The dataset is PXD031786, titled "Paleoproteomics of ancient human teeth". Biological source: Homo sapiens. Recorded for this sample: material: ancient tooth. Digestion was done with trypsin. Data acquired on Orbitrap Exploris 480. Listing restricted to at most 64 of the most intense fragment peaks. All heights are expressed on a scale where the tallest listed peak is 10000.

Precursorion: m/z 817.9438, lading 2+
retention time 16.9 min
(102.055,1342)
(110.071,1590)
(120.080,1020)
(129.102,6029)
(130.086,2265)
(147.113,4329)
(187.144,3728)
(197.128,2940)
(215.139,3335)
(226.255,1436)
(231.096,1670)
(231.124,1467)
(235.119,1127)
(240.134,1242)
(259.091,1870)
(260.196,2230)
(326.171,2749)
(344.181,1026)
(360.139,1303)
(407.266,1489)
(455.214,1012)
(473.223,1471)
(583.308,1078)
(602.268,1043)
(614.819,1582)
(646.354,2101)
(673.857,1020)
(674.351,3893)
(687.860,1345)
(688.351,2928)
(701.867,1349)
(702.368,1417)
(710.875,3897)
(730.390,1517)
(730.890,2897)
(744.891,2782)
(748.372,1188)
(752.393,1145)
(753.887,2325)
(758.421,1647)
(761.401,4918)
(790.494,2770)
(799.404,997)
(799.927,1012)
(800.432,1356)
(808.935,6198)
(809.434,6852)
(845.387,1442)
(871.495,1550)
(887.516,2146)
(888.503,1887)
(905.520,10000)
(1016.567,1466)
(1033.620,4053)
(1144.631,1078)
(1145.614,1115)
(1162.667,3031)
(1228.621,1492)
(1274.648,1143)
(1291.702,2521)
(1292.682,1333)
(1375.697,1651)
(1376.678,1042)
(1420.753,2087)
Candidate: LTEEEKN(+0.98)RLNFLK, probability 98%
Modifications: deamidation on N7
Chemical formula: C72H119N19O24
Theoretical neutral mass: 1633.8675 Da
Cleavages seen: 10 of 12
Protein: Alpha-S2-casein (CSN1S2, P02663)
Location: 168-180
Organism: Bos taurus
Residues the ladder does not order: R8-N10
Peak assignments:
(102.055,1342) <imm E>
(110.071,1590) <?>
(120.080,1020) <imm F>
(129.102,6029) <y1-H2O>
(130.086,2265) <y1-NH3>
(147.113,4329) <y1>
(187.144,3728) <a2>
(197.128,2940) <b2-H2O>
(215.139,3335) <b2>
(226.255,1436) <?>
(231.096,1670) <int. TE>
(231.124,1467) <?>
(235.119,1127) <?>
(240.134,1242) <?>
(259.091,1870) <int. EE>
(260.196,2230) <y2>
(326.171,2749) <b3-H2O>
(344.181,1026) <b3>
(360.139,1303) <int. TEE>
(407.266,1489) <y3>
(455.214,1012) <b4-H2O>
(473.223,1471) <b4>
(583.308,1078) <?>
(602.268,1043) <b5>
(614.819,1582) <b10++>
(646.354,2101) <y10++>
(673.857,1020) <?>
(674.351,3893) <?>
(687.860,1345) <?>
(688.351,2928) <b11++>
(701.867,1349) <y11-H2O++>
(702.368,1417) <y11-NH3++>
(710.875,3897) <y11++>
(730.390,1517) <?>
(730.890,2897) <?>
(744.891,2782) <b12++>
(748.372,1188) <?>
(752.393,1145) <y12-H2O++>
(753.887,2325) <?>
(758.421,1647) <?>
(761.401,4918) <y12++>
(790.494,2770) <y6>
(799.404,997) <?>
(799.927,1012) <?>
(800.432,1356) <?>
(808.935,6198) <prec-H2O++>
(809.434,6852) <prec-NH3++>
(845.387,1442) <b7>
(871.495,1550) <?>
(887.516,2146) <?>
(888.503,1887) <y7-NH3>
(905.520,10000) <y7>
(1016.567,1466) <?>
(1033.620,4053) <y8>
(1144.631,1078) <?>
(1145.614,1115) <?>
(1162.667,3031) <y9>
(1228.621,1492) <b10>
(1274.648,1143) <?>
(1291.702,2521) <y10>
(1292.682,1333) <?>
(1375.697,1651) <b11>
(1376.678,1042) <?>
(1420.753,2087) <y11>